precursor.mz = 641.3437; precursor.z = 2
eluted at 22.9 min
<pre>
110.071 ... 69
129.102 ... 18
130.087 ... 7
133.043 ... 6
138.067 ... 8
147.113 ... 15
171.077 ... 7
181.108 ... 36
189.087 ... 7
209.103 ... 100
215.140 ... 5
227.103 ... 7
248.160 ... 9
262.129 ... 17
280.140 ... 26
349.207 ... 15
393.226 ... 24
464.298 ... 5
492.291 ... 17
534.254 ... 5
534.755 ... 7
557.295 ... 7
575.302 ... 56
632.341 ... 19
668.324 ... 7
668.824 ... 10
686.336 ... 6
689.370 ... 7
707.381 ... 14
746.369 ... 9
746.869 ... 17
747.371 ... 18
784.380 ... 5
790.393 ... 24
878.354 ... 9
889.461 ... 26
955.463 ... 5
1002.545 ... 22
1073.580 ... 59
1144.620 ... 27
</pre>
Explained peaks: 147.113 is y1 +K; 248.160 is y2 +T; 349.207 is y3 +T; 575.302 is y5 +PE; 790.393 is y7 +SQ; 889.461 is y8 +V; 1002.545 is y9 +L; 1073.580 is y10 +A; 1144.620 is y11 +A; 209.103 is b2 +HA; 280.140 is b3 +A; 393.226 is b4 +L; 492.291 is b5 +V; 707.381 is b7 +SQ; 129.102 is y1-H2O; 130.087 is y1-NH3; 557.295 is y5-H2O; 686.336 is y6-NH3; 262.129 is b3-H2O; 689.370 is b7-H2O; 181.108 is a2; 464.298 is a5; 632.341 is precursor-H2O²⁺; 227.103 is internal PE; 110.071 is imm(H)
Top candidate: HAALVSQPETTK (near certain)
Modified residues: none
Calculated mass: 1280.6725 Da
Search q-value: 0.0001
Source protein: Microtubule-associated protein 2 (MAP2, P11137)
Taxon: Homo sapiens
Residues whose order the peaks leave open: S6-Q7, P8-E9

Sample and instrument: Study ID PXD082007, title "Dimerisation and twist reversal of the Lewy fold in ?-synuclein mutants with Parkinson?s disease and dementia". Sample: Homo sapiens. Peptides were generated by digestion with trypsin. These are HCD spectra.